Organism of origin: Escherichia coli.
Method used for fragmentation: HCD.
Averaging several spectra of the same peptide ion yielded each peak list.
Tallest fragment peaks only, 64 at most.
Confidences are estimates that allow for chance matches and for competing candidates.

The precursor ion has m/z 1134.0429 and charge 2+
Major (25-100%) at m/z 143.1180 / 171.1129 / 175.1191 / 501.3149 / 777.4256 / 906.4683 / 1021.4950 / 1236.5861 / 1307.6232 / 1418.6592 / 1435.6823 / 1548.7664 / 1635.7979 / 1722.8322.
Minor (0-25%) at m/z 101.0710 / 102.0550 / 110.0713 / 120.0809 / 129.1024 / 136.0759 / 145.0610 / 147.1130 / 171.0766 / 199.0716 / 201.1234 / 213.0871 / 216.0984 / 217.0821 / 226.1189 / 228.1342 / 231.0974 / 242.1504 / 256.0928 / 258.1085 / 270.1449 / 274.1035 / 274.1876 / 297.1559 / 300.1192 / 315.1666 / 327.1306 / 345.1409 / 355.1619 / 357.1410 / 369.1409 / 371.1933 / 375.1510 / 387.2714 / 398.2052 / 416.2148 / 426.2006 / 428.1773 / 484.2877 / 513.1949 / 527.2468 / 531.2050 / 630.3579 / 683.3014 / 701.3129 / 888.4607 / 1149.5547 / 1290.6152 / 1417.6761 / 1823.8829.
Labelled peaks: 175.12 -> y1; 274.19 -> y2; 387.27 -> y3; 501.31 -> y4; 630.36 -> y5; 777.43 -> y6; 906.47 -> y7; 1021.50 -> y8; 1149.55 -> y9; 1236.59 -> y10; 1307.62 -> y11; 1435.68 -> y12; 1548.77 -> y13; 1635.80 -> y14; 1722.83 -> y15; 1823.88 -> y16; 171.11 -> b2; 228.13 -> b3; 315.17 -> b4; 484.29 -> y4-17; 888.46 -> y7-18; 1417.68 -> y12-18; 1418.66 -> y12-17; 297.16 -> b4-18; 426.20 -> b5-18; 527.25 -> b6-18; 701.31 -> b8-18; 143.12 -> a2; 145.06 -> int(GS); 199.07 -> int(SE-18); 201.12 -> int(SL); 213.09 -> int(ET-18); 216.10 -> int(SQ); 217.08 -> int(SE); 231.10 -> int(ET); 242.15 -> int(LQ); 256.09 -> int(GSE-18); 274.10 -> int(GSE); 375.15 -> int(GSET); 416.21 -> int(SSLQ); 101.07 -> immonium Q; 102.06 -> immonium E; 120.08 -> immonium F
Ranked matches:
* AVGSETSSLQASQDEFENLVR: almost certain
Modifications: none
Calculated monoisotopic mass: 2266.0713 Da
Intensity explained: 82%
Cleavages seen: 19 of 20
Protein: Murein DD-endopeptidase MepS/Murein LD-carboxypeptidase (mepS, P0AFV4)
Order taken from the database: A1-V2